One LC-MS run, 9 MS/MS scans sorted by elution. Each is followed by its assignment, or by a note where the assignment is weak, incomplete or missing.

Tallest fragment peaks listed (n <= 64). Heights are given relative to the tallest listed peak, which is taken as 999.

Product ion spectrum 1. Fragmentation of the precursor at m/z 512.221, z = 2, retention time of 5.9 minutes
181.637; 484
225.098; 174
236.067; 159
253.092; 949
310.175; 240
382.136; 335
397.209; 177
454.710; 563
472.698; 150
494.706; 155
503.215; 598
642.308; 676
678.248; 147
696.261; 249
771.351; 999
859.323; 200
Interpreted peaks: 310.175 -> y2 +YK, 397.209 -> y3 +S, 642.308 -> y6 +ASS, 771.351 -> y7 +E, 454.710 -> y8²⁺ +H, 253.092 -> b2 +DH, 382.136 -> b3 +E, 696.261 -> b7-H2O, 859.323 -> b8-H2O, 225.098 -> a2, 503.215 -> p-H2O²⁺
Peptide candidates:
- DHEASSSYK | 0.99
Modifications: none; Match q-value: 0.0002; Protein match: Saccharopepsin (PEP4, P07267); Termini: one end was not made by the enzyme; Order not shown by the fragments: A4-S6, Y8-K9

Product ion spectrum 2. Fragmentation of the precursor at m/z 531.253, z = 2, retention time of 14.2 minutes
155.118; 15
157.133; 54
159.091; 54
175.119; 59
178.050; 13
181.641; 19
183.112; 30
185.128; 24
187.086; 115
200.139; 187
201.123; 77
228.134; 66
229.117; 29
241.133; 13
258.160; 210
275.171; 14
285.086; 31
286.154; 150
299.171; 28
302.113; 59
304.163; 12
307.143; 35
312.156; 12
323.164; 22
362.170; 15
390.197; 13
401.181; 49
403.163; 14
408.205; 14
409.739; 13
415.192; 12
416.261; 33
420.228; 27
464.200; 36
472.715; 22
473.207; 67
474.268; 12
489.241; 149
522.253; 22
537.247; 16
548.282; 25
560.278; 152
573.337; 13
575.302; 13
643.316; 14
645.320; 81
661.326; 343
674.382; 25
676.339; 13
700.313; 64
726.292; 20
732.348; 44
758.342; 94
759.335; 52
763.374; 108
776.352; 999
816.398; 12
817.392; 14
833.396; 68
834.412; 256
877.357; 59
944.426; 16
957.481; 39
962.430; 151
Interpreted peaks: 175.119 -> y1 +R, 304.163 -> y2 +E, 489.241 -> y4 +GQ, 560.278 -> y5 +A, 661.326 -> y6 +T, 776.352 -> y7 +D, 962.430 -> y8 +W, 286.154 -> b2 +VW, 401.181 -> b3 +D, 758.342 -> b7, 415.192 -> y3-NH3, 643.316 -> y6-H2O, 944.426 -> y8-H2O, 472.715 -> y8-H2O²⁺, 473.207 -> y8-NH3²⁺, 258.160 -> a2, 522.253 -> p-H2O²⁺, 302.113 -> internal WD, 403.163 -> internal WDT, 159.091 -> imm(W)
Peptide candidates:
- VWDTAGQER | 0.99
Modifications: none; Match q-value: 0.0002; Protein match: Ypt/Rab-type GTPase YPT7 (YPT7, P32939); Termini: one end was not made by the enzyme; Order not shown by the fragments: G6-Q7

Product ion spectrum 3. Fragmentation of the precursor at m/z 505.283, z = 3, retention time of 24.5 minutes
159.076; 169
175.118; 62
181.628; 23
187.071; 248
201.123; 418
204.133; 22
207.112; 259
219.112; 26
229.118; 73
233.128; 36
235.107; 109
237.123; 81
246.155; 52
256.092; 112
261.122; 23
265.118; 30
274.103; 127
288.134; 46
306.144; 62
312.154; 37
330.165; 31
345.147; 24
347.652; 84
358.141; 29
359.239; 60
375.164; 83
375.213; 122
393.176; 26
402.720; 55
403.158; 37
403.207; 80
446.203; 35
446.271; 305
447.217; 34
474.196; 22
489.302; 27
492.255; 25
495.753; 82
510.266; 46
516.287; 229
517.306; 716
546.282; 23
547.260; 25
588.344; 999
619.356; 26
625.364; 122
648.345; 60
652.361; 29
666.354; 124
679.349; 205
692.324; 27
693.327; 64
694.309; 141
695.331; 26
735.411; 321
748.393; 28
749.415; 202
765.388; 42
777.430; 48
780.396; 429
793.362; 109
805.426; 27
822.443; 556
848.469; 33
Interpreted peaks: 204.133 -> y2 +GK, 489.302 -> y4 +K[Carboxymethyl]V, 652.361 -> y5 +Y, 749.415 -> y6 +P, 375.213 -> y6²⁺, 510.266 -> b5, 666.354 -> b7 +VG, 492.255 -> b5-H2O, 648.345 -> b7-H2O
Peptide candidates:
- HTVATVGVPYK[Carboxymethyl]VGK | 0.40

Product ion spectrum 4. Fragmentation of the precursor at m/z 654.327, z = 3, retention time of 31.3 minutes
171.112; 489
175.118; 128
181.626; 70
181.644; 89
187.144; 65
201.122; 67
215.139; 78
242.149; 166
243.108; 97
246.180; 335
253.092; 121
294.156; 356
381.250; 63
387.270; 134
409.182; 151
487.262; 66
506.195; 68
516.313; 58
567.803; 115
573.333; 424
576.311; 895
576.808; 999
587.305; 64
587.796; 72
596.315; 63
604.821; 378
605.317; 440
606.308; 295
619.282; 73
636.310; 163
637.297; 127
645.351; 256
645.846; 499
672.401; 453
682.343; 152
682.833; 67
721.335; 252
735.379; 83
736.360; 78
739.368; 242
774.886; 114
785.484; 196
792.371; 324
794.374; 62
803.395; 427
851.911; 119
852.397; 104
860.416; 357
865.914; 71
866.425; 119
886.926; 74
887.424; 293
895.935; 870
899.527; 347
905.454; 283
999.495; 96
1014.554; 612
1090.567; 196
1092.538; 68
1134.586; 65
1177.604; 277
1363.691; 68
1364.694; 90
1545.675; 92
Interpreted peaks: 246.180 -> y2 +VK, 606.308 -> y6, 721.335 -> y7 +D, 792.371 -> y8 +A, 905.454 -> y9 +L, 1090.567 -> y10 +K[Carbamidomethyl], 1177.604 -> y11 +S, 1363.691 -> y12 +W, 682.343 -> y12²⁺, 739.368 -> y13²⁺ +N, 774.886 -> y14²⁺ +A, 803.395 -> y15²⁺ +G, 860.416 -> y16²⁺ +N, 895.935 -> y17²⁺ +A, 171.112 -> b2 +AV, 242.149 -> b3 +A, 851.911 -> y16-NH3²⁺, 886.926 -> y17-H2O²⁺, 887.424 -> y17-NH3²⁺, 243.108 -> internal ANG, 1364.694 -> y12 isotope
Peptide candidates:
- AVANGANWSK[Carbamidomethyl]LADSTGDVK | 0.75

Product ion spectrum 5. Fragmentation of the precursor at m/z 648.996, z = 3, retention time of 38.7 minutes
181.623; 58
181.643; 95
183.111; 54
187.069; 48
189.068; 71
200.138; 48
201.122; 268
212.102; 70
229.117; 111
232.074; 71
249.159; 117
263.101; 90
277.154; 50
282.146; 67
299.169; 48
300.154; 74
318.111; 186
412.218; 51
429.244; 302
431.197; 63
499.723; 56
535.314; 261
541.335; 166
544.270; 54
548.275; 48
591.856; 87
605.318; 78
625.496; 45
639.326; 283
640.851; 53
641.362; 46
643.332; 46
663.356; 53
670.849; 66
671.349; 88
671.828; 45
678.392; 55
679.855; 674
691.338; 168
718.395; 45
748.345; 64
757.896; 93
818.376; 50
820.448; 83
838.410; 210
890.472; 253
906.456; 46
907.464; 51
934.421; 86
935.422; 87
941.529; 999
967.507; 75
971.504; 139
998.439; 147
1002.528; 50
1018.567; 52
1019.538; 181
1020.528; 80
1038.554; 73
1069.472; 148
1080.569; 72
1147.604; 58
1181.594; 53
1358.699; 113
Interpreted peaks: 541.335 -> y5, 678.392 -> y6 +H, 890.472 -> y8 +PD, 1147.604 -> y11 +GSL, 1358.699 -> y13 +PN, 679.855 -> y13²⁺, 757.896 -> y15²⁺ +GV, 907.464 -> y18²⁺ +GEL, 605.318 -> y18³⁺, 189.068 -> b2 +MG, 318.111 -> b3 +E, 431.197 -> b4 +L, 670.849 -> y13-H2O²⁺, 671.349 -> y13-NH3²⁺, 643.332 -> p-NH3³⁺, 282.146 -> internal GEL-H2O, 300.154 -> internal GEL
Peptide candidates:
- MGELGVPNGSLPDHPPTVK | 0.99
Modifications: none; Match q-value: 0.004; Protein match: Medium-chain fatty acid ethyl ester synthase/esterase 2 (EHT1, P38295); Termini: one end was not made by the enzyme; Order not shown by the fragments: G5-V6, P7-N8, G9-L11, P12-D13, P15-K19

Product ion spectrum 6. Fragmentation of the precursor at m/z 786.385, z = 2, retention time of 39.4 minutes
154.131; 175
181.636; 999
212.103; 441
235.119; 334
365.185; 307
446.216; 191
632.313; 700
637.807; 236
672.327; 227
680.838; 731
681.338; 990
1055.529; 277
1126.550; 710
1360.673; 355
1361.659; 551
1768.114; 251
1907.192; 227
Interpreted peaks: 365.185 -> y3 +SMK, 1055.529 -> y8, 1126.550 -> y9 +A, 632.313 -> y10²⁺ +H, 1360.673 -> y11 +P, 680.838 -> y11²⁺, 212.103 -> b2 +PN, 446.216 -> b4 +PH, 672.327 -> y11-NH3²⁺, 235.119 -> internal PH, 681.338 -> y11²⁺ isotope
Peptide candidates:
- PNPHAELWVYSMK | 0.90
Modifications: none; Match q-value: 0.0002; Protein match: Dipeptidyl aminopeptidase B (DAP2, P18962); Termini: one end was not made by the enzyme; Order not shown by the fragments: P1-N2, E6-Y10, S11-K13

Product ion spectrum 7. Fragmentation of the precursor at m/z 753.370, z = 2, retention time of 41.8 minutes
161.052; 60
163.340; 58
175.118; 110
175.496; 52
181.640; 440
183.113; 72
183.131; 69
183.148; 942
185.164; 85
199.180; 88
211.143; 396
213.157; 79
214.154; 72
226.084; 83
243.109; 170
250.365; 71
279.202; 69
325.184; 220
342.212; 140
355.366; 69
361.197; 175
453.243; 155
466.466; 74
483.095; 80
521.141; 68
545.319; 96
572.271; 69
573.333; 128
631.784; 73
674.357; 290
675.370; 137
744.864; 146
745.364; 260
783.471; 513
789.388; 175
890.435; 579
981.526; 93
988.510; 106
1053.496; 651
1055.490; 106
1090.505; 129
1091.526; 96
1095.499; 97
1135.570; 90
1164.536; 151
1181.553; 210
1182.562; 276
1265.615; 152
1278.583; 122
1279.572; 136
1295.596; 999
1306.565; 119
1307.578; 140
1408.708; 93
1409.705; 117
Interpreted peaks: 175.118 -> y1 +R, 361.197 -> y2 +W, 545.319 -> y4 +AI, 674.357 -> y5 +E, 789.388 -> y6 +D, 890.435 -> y7 +T, 1053.496 -> y8 +Y, 1181.553 -> y9 +Q, 1295.596 -> y10 +N, 211.143 -> b2 +PI, 325.184 -> b3 +N, 453.243 -> b4 +Q, 1164.536 -> y9-NH3, 1278.583 -> y10-NH3, 183.148 -> a2, 744.864 -> p-NH3²⁺, 243.109 -> internal NQ, 745.364 -> p-NH3²⁺ isotope, 1182.562 -> y9 isotope
Peptide candidates:
- PINQYTDEAIWR | 0.99
Modifications: none; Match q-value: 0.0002; Protein match: Metal resistance protein YCF1 (YCF1, P39109); Termini: one end was not made by the enzyme; Order not shown by the fragments: P1-I2, A9-I10

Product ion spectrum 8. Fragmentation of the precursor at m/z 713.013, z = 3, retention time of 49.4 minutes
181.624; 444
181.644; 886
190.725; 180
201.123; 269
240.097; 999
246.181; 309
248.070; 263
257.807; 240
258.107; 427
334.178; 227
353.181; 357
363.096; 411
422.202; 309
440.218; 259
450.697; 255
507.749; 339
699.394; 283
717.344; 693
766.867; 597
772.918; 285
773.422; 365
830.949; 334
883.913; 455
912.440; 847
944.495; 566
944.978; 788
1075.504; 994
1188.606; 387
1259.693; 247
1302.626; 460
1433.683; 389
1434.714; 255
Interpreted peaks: 912.440 -> y8, 1075.504 -> y9 +Y, 1188.606 -> y10 +L, 1302.626 -> y11 +N, 1433.683 -> y12 +M, 717.344 -> y12²⁺, 766.867 -> y13²⁺ +V, 883.913 -> y15²⁺ +SF, 258.107 -> b2 +EQ, 240.097 -> b2-H2O, 353.181 -> b3-H2O, 440.218 -> b4-H2O, 201.123 -> internal LS, 334.178 -> internal SFV
Peptide candidates:
- EQLSFVMNLYYEK[Carbamidomethyl]SGGSK | 0.35

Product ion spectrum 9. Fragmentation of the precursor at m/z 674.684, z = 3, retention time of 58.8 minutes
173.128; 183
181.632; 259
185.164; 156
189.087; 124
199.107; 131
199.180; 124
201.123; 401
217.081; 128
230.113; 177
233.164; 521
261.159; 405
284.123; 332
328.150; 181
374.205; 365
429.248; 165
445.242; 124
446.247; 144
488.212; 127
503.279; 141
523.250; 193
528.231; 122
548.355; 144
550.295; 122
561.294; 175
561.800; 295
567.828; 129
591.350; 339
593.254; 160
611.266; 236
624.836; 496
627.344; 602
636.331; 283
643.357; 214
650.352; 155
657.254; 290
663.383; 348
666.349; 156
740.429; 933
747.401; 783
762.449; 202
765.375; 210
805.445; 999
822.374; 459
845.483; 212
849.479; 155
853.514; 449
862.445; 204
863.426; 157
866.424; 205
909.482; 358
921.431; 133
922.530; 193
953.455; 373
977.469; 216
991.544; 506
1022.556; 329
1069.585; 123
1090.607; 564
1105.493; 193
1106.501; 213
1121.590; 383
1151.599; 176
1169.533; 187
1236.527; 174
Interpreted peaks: 523.250 -> y4, 636.331 -> y5 +L, 765.375 -> y6 +E, 866.424 -> y7 +T, 953.455 -> y8 +S, 1169.533 -> y10 +SE, 627.344 -> b5, 740.429 -> b6 +L, 853.514 -> b7 +L, 1069.585 -> b9 +SE, 922.530 -> b8-H2O
Peptide candidates:
- RVLEELLSESTELDNFK | 0.99
Modifications: none; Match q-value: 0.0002; Protein match: Vacuolar transporter chaperone complex subunit 2 (VTC2, P43585); Termini: one end was not made by the enzyme; Order not shown by the fragments: R1-E5, S8-E9, D14-K17

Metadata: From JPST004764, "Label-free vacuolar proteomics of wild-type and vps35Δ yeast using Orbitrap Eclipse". The sample was sourced from Saccharomyces cerevisiae. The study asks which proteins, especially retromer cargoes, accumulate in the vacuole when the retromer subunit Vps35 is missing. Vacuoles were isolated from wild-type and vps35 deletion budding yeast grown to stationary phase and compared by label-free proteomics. Sample conditions: strain: BY4741; material: isolated vacuoles; genotype: vps35 deletion; time: stationary phase. Digestion: trypsin. Acquisition details: instrument Orbitrap Eclipse, fragmentation HCD.